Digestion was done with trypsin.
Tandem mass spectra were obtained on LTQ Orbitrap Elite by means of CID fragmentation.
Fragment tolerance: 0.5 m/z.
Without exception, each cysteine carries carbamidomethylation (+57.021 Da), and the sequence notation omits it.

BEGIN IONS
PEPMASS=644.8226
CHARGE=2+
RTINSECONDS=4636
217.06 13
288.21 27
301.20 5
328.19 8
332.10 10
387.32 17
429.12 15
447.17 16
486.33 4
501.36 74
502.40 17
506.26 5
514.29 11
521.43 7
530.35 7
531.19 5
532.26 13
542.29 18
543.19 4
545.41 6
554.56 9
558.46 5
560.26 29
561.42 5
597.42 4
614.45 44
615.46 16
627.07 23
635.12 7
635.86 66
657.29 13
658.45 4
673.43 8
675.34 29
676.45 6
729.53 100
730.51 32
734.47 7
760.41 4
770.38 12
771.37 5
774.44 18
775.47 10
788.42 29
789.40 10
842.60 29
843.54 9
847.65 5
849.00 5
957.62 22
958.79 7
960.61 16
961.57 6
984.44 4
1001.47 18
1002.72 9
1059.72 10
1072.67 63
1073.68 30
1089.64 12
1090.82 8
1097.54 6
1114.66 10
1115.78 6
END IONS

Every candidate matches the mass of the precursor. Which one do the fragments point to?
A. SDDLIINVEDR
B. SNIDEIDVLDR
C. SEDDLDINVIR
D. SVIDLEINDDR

It's C: SEDDLDINVIR. Matched b and y ions: 4 for A, 3 for B, 16 for C and 3 for D.

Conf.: 0.99
Marked peaks:
| m/z | ion |
|---|---|
| 217.06 | b2 |
| 288.21 | y2 |
| 332.10 | b3 |
| 387.32 | y3 |
| 429.12 | b4-18 |
| 447.17 | b4 |
| 501.36 | y4 |
| 502.40 | y4 M+1 |
| 532.26 | a5 |
| 542.29 | b5-18 |
| 543.19 | b5-18 M+1 |
| 560.26 | b5 |
| 561.42 | b5 M+1 |
| 597.42 | y5-17 |
| 614.45 | y5 |
| 615.46 | y5 M+1 |
| 635.86 | prec-18^2 |
| 657.29 | b6-18 |
| 658.45 | b6-18 M+1 |
| 675.34 | b6 |
| 676.45 | b6 M+1 |
| 729.53 | y6 |
| 730.51 | y6 M+1 |
| 760.41 | a7 |
| 770.38 | b7-18 |
| 788.42 | b7 |
| 789.40 | b7 M+1 |
| 842.60 | y7 |
| 843.54 | y7 M+1 |
| 957.62 | y8 |
| 958.79 | y8 M+1 |
| 984.44 | b9-17 |
| 1001.47 | b9 |
| 1072.67 | y9 |
| 1073.68 | y9 M+1 |
| 1097.54 | b10-17 |
| 1114.66 | b10 |
| 1115.78 | b10 M+1 |